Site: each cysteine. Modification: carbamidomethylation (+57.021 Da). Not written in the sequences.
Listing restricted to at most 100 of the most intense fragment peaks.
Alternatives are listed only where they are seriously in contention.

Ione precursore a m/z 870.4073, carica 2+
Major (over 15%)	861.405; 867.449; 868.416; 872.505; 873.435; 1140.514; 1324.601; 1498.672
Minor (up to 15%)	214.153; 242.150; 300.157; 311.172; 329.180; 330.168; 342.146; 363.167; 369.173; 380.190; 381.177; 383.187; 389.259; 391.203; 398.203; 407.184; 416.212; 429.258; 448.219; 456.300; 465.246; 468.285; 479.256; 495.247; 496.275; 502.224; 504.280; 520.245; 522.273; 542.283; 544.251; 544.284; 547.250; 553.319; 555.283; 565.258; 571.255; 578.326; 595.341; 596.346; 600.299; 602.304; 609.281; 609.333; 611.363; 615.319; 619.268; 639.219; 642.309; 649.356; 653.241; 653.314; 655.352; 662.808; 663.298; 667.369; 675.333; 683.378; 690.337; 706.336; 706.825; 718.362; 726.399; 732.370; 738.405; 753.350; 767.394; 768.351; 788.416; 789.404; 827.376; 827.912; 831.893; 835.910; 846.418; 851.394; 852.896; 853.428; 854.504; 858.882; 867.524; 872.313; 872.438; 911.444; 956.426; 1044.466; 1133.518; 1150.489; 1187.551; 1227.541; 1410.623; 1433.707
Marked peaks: 504.280 = y_4, 706.336 = y_6, 956.426 = y_8, 1140.514 = y_10, 1227.541 = y_11, 1324.601 = y_12, 662.808 = y_12^2, 1498.672 = y_14, 242.150 = b_2, 329.180 = b_3, 416.212 = b_4, 600.299 = b_6, 851.394 = y_7-H2O, 311.172 = b_3-H2O, 398.203 = b_4-H2O, 495.247 = b_5-H2O, 214.153 = a_2, 861.405 = precursor-H2O^2, 330.168 = int. DTL, 619.268 = int. PSPSSY
Proposed sequence: QISSPSPSSYSDDTLR [0.99]
Modified residues: none
Molecular formula: C72H114N20O30
Share of listed intensity explained: 31%
Bonds covered: 8 of 15
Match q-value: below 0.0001
From protein: DGCR14-like protein (F17A17.13, Q9S7V6)
Residues: 11-26
Measured neutral mass: 1738.800 Da

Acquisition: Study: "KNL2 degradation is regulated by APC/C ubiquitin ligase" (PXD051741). Taxon: Arabidopsis thaliana. Recorded for this sample: extract: IgG bead affinity purification, in-gel tryptic digest. Proteolysis: trypsin. Acquisition was done on maXis.